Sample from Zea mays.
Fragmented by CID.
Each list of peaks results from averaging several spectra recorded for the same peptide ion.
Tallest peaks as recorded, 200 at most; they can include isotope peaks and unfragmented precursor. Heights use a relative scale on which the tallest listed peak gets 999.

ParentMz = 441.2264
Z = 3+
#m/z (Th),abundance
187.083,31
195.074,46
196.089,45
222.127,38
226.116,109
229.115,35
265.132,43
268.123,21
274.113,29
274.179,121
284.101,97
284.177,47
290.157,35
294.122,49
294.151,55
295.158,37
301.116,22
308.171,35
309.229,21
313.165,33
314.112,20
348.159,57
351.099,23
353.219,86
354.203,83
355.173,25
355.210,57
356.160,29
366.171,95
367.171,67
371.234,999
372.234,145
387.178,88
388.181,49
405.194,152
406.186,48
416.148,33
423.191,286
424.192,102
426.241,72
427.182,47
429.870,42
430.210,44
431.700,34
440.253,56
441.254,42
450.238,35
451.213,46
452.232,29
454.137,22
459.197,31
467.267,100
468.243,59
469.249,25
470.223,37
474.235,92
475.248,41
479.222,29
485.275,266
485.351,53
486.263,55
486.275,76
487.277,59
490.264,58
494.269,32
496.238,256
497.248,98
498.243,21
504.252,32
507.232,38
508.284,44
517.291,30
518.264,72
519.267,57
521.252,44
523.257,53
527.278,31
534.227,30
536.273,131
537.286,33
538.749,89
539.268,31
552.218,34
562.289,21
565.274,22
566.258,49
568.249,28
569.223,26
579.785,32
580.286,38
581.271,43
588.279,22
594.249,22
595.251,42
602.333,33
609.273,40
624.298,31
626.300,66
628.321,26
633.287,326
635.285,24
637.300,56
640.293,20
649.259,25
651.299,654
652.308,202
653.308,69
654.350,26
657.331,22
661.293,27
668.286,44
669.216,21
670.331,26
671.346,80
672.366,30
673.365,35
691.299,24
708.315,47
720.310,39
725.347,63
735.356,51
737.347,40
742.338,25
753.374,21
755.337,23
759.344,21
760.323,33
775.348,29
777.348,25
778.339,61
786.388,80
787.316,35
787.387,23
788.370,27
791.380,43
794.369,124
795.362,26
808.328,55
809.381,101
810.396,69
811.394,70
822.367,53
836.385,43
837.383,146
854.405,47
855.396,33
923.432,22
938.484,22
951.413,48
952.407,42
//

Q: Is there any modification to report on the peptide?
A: No reportable modification.

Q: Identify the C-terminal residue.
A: Arginine (R).

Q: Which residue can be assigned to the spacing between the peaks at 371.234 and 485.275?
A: The interval measures 114.041 and matches asparagine (N), residue mass 114.043.

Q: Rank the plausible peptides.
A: EVHGLDWNPVR
Assignment confidence: firm, 99%

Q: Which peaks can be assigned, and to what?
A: 229.115 b2, 274.179 y2, 294.151 int(VHG), 308.171 int(HGL), 348.159 b3-18, 353.219 y3-18, 354.203 y3-17, 366.171 b3, 371.234 y3, 372.234 y3+i, 416.148 int(DWN), 423.191 b4, 424.192 b4+i, 450.238 y7^2, 467.267 y4-18, 468.243 y4-17, 469.249 y4-17+i, 470.223 y8-17^2, 485.275 y4, 486.275 y4+i, 497.248 int(WNPV), 498.243 int(WNPV)+i, 508.284 a5, 518.264 b5-18, 536.273 b5, 537.286 b5+i, 538.749 y9-17^2, 565.274 b10-18^2, 633.287 b6-18, 651.299 b6, 652.308 b6+i, 653.308 b6+2i, 671.346 y5, 786.388 y6, 787.387 y6+i, 809.381 a7, 810.396 a7+i, 811.394 a7+2i, 837.383 b7, 923.432 a8, 938.484 y8-18, 951.413 b8, 952.407 b8+i